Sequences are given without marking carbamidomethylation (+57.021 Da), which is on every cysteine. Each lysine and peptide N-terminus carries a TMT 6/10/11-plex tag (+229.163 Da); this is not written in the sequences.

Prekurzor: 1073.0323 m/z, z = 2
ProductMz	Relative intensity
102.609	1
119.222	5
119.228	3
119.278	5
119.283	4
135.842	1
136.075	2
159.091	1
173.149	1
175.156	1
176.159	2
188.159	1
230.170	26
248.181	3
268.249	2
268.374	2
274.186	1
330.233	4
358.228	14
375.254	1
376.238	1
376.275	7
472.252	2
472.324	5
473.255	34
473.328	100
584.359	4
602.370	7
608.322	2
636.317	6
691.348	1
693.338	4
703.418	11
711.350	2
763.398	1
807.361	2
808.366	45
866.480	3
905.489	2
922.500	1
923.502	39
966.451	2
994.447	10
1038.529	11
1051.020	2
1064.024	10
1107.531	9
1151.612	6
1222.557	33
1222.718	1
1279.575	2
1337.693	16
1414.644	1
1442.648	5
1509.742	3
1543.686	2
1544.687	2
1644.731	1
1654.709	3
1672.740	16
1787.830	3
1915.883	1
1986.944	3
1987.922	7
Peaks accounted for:
376.275 y1 +K
473.328 y2 +P
602.370 y3 +E
703.418 y4 +T
866.480 y5 +Y
923.502 y6 +G
1038.529 y7 +D
1151.612 y8 +I
1337.693 y9 +W
1509.742 y11 +GD
1787.830 y13 +DY
358.228 b1 +Q
473.255 b2 +D
636.317 b3 +Y
693.338 b4 +G
808.366 b5 +D
994.447 b6 +W
1107.531 b7 +I
1222.557 b8 +D
1279.575 b9 +G
1442.648 b10 +Y
1543.686 b11 +T
1672.740 b12 +E
584.359 y3-H2O
905.489 y6-H2O
1654.709 b12-H2O
330.233 a1
608.322 a3
966.451 a6
1414.644 a10
1644.731 a12
1064.024 p-H2O^2+
136.075 imm Y
159.091 imm W
230.170 whole tag
1544.687 b11 isotope
Ranking:
1. QDYGDWIDGYTEPK, 99%
Calculated mass: 2144.0468 Da | Error: +1.5 ppm | Explained intensity: 87% | Cleavages seen: 13 of 13 | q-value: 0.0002

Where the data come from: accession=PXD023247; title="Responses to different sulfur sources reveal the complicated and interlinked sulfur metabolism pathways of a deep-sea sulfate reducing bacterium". The sample is from Oceanidesulfovibrio marinus. The sample: run type: fraction series; strain: CS1; material: cells. The sample was digested using trypsin. How were the spectra acquired? On Q Exactive Plus, using HCD.